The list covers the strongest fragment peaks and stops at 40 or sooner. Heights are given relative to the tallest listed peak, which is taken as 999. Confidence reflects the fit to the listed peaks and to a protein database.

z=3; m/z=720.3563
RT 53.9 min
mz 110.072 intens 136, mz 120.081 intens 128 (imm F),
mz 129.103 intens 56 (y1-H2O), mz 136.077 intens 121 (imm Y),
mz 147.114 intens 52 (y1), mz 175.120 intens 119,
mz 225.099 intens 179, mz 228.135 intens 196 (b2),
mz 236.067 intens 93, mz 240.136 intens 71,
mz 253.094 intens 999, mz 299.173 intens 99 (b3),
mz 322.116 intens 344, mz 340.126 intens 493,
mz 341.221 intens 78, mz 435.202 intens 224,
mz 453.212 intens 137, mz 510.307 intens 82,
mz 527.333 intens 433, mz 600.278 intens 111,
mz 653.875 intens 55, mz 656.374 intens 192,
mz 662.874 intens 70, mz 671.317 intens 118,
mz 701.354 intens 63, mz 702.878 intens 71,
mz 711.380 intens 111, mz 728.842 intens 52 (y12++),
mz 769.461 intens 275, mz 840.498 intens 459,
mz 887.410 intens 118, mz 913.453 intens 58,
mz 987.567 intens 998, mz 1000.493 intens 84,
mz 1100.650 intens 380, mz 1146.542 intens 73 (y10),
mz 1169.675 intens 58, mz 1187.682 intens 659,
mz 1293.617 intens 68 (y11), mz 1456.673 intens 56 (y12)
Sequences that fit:
1) LNAFGSIYFNNDLKDGNEK | good, 90%
Molecular formula: C96H143N25O32
Theoretical neutral mass: 2158.0331 Da
Mass error: +6.5 ppm
Explained intensity: 11%
Bond coverage: 6 of 18
Protein match: Altered inheritance of mitochondria protein 9, mitochondrial (AIM9, P40053)
Protein positions: 268-286
Taxon: Saccharomyces cerevisiae
Likely also present: DHSIFALEPGVVR, charge 2, m/z 720.39; its peaks: y1 175.120, b2 253.094, b3 340.126, b4 453.212, y5 527.333, b5 600.278, y6 656.374, b6 671.317, y7 769.461, y8 840.498, y9 987.567, y10 1100.650, y11 1187.682

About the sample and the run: Origin (species): Saccharomyces cerevisiae. Recorded for this sample: material: mitochondria; genotype: wild type; method: Orbitrap Exploris 480, DDA positive mode. Protease: trypsin. The peptide ions were fragmented by HCD.